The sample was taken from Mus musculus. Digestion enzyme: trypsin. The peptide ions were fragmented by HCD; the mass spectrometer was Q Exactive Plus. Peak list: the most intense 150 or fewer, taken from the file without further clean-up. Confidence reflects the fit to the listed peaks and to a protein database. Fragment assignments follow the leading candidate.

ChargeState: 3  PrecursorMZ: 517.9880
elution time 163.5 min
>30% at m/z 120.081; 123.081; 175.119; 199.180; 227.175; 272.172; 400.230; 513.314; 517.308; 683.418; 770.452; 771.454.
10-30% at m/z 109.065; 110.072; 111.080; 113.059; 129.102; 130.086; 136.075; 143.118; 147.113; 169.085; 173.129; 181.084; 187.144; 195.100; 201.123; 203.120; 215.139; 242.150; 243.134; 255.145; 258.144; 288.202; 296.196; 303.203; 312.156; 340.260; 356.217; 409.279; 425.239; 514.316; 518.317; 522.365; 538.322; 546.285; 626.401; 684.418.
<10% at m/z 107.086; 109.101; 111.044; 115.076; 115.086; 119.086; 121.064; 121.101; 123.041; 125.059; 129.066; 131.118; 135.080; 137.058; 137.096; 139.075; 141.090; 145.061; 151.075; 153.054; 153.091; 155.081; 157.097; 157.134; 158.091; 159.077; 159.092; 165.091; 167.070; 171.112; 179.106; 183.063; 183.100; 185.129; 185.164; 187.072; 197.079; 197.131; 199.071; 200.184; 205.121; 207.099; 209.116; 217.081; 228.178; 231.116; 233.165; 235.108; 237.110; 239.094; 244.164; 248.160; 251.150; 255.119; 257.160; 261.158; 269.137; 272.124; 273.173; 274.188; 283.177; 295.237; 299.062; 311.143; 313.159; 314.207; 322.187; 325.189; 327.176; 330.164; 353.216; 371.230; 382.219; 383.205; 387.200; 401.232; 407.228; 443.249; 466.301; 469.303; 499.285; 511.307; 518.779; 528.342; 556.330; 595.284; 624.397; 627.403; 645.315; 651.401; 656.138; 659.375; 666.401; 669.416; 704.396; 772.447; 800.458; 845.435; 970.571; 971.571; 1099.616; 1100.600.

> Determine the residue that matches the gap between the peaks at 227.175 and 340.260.
The peaks are 113.085 apart, matching leucine or isoleucine (L/I) with residue mass 113.084.

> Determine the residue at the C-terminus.
It is arginine (R).

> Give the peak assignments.
770.452 (y7) | 513.314 (y4) | 227.175 (b2) | 199.180 (a2) | 683.418 (y6) | 272.172 (y2) | 400.230 (y3) | 771.454 (y7 iso1) | 175.119 (y1) | 340.260 (b3) | 514.316 (y4 iso1) | 684.418 (y6 iso1) | 255.145 (y2-17) | 626.401 (y5) | 173.129 (int. SI-28) | 201.123 (int. SI) | 258.144 (int. ISG) | 243.134 (int. LE) | 143.118 (int. GL-28) | 312.156 (int. LES-18) | 356.217 (int. LLE) | 242.150 (int. LQ) | 215.139 (int. LE-28) | 383.205 (y3-17) | 469.303 (int. LLLE) | 200.184 (a2 iso1) | 401.232 (y3 iso1) | 171.112 (int. GL) | 669.416 (b6) | 313.159 (int. LES-18 iso1) | 970.571 (y9) | 330.164 (int. LES) | 971.571 (y9 iso1) | 382.219 (y3-18) | 651.401 (b6-18) | 627.403 (y5 iso1) | 1099.616 (y10) | 228.178 (b2 iso1) | 443.249 (int. LLES) | 257.160 (y4^2+) | 273.173 (y2 iso1) | 217.081 (int. ES) | 371.230 (int. ISGL) | 199.071 (int. ES-18) | 145.061 (int. SG) | 158.091 (y1-17)

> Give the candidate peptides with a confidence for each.
LLLLESISGLLQPR
Conf.: firm, 99%

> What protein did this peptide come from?
Proline-, glutamic acid- and leucine-rich protein 1 (Pelp1, Q9DBD5), residues 35 to 48.